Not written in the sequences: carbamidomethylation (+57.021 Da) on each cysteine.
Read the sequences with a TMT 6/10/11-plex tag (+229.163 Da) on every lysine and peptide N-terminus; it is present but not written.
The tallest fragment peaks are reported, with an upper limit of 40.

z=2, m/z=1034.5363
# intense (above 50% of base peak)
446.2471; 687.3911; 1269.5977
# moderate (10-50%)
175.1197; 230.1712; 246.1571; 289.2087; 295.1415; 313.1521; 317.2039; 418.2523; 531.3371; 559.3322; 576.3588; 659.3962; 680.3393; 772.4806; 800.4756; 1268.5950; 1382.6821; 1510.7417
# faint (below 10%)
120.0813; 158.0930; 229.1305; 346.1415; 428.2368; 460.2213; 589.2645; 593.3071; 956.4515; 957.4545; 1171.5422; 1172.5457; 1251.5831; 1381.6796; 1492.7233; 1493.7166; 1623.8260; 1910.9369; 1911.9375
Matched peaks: 120.0813 = imm(F), 158.0930 = y1-NH3, 175.1197 = y1, 229.1305 = y2-NH3, 230.1712 = tag ion, 246.1571 = y2, 289.2087 = a1, 295.1415 = int. PSQ-H2O, 313.1521 = int. PSQ, 317.2039 = b1, 418.2523 = a2, 428.2368 = b2-H2O, 446.2471 = b2, 460.2213 = int. PSQF, 531.3371 = a3, 559.3322 = b3, 589.2645 = int. PSQFE, 593.3071 = y5, 659.3962 = a4, 680.3393 = y6, 687.3911 = b4, 772.4806 = a5, 800.4756 = b5, 956.4515 = y8, 957.4545 = y8 M+1, 1171.5422 = y10, 1172.5457 = y10 M+1, 1268.5950 = y11, 1381.6796 = y12, 1492.7233 = y13-NH3, 1493.7166 = y13-NH3 M+1
Sequences that fit:
1) SEIQLPSQFESFAEAR - 0.99
PTMs: only the fixed ones
Formula: C89[13C]4H143N22[15N]O30
Bonds covered: 11 of 15
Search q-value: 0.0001
From protein: 2-hydroxyglutaryl-CoA dehydratase D-component (Dhaf_3912, B8FSD9)
Organism: Desulfitobacterium hafniense
Precursor neutral mass: 2067.058 Da
Order taken from the database: S7-Q8, F9-E10, F12-E14

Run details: Biological source: Desulfitobacterium hafniense DCB-2. Sample details: strain: DCB-2; material: cells; extract: OFF-Gel peptide fraction; fraction: 01. The digestion used trypsin. The mass spectrometer used was Orbitrap Fusion Lumos, with HCD as the fragmentation method.